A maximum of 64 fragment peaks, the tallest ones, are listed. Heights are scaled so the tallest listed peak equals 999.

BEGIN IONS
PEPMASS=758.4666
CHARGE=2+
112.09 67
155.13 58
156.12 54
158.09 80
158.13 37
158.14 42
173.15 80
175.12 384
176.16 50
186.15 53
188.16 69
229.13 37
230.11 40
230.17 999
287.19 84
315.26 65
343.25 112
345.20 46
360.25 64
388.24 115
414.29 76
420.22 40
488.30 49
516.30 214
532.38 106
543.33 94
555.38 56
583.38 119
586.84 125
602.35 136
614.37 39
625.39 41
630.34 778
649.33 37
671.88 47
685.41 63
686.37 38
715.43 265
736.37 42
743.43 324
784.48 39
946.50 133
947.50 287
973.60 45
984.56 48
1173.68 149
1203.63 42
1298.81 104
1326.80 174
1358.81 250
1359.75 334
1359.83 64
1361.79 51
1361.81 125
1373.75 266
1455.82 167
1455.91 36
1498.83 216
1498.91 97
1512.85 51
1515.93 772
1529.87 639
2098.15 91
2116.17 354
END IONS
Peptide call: [TMT6plex]-LAEAAVAEK[TMT6plex]R (0.99)
PTMs: a TMT 6/10/11-plex tag on the N-terminus and a TMT 6/10/11-plex tag on K9
Monoisotopic mass: 1514.9186 Da
Precursor error: +0.0 ppm
Matched intensity: 35%
Protein: Integrator complex subunit 1 (INTS1, Q8N201)
Position in protein: 92-101
Species: Homo sapiens
Order taken from the database: A7-E8
Assignments: 175.12 (y1), 532.38 (y2), 973.60 (y7), 1173.68 (y9), 343.25 (b1), 414.29 (b2), 543.33 (b3), 614.37 (b4), 685.41 (b5), 784.48 (b6), 984.56 (b8), 158.09 (y1-NH3), 715.43 (y4-NH3), 315.26 (a1), 1515.93 (precursor), 112.09 (immonium R-NH3), 230.17 (intact tag)

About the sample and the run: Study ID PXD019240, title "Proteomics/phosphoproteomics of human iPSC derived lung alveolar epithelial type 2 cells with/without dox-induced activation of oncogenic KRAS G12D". Taxon: Homo sapiens. Experimental condition: strain: iPSC line with NKX2-1 GFP and SFTPC tdTomato reporters; material: iPSC-derived alveolar epithelial type 2 cells; genotype: doxycycline-inducible KRAS G12D in AAVS1; extract: whole proteome; tmt mix: doxycycline vs vehicle. The protease used was trypsin. The spectra were recorded on Q Exactive HF-X. These are deconvoluted peaks, so an ion of higher charge, the precursor included, can appear at its 1+ m/z.